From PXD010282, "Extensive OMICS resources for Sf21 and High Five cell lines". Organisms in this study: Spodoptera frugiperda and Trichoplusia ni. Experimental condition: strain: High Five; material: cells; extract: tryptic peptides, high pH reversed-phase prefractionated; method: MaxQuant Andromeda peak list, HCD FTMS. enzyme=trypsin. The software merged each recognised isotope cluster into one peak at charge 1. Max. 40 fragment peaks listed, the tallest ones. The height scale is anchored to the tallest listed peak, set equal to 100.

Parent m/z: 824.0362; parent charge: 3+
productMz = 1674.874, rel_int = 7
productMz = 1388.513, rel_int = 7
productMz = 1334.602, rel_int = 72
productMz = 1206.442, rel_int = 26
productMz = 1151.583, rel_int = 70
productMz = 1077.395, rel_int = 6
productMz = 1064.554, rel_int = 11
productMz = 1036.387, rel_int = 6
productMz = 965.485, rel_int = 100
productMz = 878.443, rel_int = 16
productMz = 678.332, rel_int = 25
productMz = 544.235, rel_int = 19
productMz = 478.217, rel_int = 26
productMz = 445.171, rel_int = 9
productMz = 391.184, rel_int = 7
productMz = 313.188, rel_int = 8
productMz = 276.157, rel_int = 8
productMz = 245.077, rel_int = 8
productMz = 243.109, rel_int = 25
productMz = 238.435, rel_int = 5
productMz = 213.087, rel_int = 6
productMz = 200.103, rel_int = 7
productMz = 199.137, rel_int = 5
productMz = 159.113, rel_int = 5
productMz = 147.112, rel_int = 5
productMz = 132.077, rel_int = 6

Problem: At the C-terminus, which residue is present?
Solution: Lysine, i.e. K.

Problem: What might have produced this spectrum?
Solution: NQSDVSSDEDEISVSSLSISDEK (confidence 0.99)

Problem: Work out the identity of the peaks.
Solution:
* 147.11 = y1
* 243.11 = b2
* 245.08 = int(DE)
* 276.16 = y2
* 391.18 = y3
* 445.17 = b4
* 478.22 = y4
* 544.24 = b5
* 678.33 = y6
* 878.44 = y8
* 965.49 = y9
* 1064.55 = y10
* 1077.40 = b10
* 1151.58 = y11
* 1206.44 = b11

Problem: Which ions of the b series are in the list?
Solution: b2, b4, b5, b10 and b11.

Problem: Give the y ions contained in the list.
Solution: y1, y2, y3, y4, y6, y8, y9, y10 and y11.

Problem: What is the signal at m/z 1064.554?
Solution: For m/z 1064.554, the assignment is y10: the last 10 residues (VSSLSISDEK), charge 1+.

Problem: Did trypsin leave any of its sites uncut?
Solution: No missed sites.